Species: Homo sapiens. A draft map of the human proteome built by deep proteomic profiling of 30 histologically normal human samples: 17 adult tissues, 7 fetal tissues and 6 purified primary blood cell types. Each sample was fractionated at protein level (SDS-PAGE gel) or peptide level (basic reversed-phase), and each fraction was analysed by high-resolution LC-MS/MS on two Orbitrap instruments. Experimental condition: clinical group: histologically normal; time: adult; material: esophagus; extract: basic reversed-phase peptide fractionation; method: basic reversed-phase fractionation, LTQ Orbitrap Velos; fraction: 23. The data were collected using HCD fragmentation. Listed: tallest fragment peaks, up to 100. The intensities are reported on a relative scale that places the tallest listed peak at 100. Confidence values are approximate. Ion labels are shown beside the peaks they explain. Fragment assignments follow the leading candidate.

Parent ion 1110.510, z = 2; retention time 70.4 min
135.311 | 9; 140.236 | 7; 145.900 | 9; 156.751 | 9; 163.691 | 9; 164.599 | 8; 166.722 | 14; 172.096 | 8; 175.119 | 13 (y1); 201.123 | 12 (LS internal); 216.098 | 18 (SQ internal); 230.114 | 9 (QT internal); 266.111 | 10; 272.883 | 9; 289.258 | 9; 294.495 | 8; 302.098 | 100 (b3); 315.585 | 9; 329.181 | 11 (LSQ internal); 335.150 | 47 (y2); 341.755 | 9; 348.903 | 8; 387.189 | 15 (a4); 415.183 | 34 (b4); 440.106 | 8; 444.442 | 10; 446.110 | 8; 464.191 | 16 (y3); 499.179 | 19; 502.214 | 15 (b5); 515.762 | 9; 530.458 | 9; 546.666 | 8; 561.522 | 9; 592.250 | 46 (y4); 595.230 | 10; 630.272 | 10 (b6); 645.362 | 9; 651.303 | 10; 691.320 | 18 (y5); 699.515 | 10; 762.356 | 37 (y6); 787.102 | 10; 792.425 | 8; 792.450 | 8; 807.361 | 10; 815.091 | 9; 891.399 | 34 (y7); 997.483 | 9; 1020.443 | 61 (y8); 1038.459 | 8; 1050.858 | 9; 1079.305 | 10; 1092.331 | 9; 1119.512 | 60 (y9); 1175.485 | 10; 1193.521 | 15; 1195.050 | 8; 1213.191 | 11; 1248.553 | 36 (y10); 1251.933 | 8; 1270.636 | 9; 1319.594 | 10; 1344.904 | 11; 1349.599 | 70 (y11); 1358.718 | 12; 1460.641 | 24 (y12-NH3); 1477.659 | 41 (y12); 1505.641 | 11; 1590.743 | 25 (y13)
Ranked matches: {"DADLSQLQTEVEEAVQEC[Carbamidomethyl]R": "99%"}
Modified residues: carbamidomethylation on C18
Elemental formula: C89H146N26O38S
Theoretical neutral mass: 2219.0012 Da
Share of listed intensity explained: 63%
Bonds covered: 16 of 18
Protein match: Myosin-7 (MYH7, P12883)
Location: 1731-1749
Neutral mass: 2219.005 Da
Order taken from the database: D1-D3